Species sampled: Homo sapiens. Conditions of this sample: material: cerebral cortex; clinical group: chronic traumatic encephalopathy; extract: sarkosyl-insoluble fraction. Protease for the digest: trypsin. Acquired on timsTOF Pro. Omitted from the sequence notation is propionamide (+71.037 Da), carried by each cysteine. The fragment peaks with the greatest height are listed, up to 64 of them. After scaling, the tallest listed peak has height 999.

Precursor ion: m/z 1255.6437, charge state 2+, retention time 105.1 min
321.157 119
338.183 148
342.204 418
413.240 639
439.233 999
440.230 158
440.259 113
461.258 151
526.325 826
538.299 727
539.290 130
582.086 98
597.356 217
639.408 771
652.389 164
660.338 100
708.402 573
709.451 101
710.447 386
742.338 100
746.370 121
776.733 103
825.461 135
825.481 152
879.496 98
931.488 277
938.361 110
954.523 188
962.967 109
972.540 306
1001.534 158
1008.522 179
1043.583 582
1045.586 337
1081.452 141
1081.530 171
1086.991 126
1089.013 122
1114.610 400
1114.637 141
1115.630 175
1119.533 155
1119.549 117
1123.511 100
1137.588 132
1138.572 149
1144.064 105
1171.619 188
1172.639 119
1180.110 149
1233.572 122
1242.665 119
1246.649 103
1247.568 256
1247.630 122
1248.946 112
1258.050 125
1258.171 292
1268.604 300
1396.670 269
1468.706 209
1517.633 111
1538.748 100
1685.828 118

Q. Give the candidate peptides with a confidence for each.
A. IDLIAIADFAAGAMENWGLVTYR
Probability: 0.98
Other contenders: none in contention

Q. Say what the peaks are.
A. y3 at 439.233, b5 at 526.325, b6 at 639.408, y4 at 538.299, internal DLIA at 413.240, b10 at 1043.583, y6 at 708.402, b3 at 342.204, b11 at 1114.610, b7 at 710.447, b9 at 972.540, y10 at 1268.604, y12 at 1396.670, b9-H2O at 954.523, b12 at 1171.619, y8 at 1008.522, b8 at 825.481, y2 at 338.183, y9 at 1137.588, y2-NH3 at 321.157, b13 at 1242.665, y15 at 1685.828, y9-H2O at 1119.549, p-H2O 2+ at 1246.649, y14 at 1538.748

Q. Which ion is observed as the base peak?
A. m/z 439.233 is labelled y3, which refers to the last 3 residues (TYR), charge 1+.

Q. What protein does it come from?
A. Puromycin-sensitive aminopeptidase (NPEPPS, P55786), residues 305 to 327.

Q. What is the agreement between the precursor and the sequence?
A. Expected m/z 1255.6410; deviation +2.1 ppm.

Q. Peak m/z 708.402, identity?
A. The signal at m/z 708.402 corresponds to y6, namely the last 6 residues (GLVTYR), charge 1+.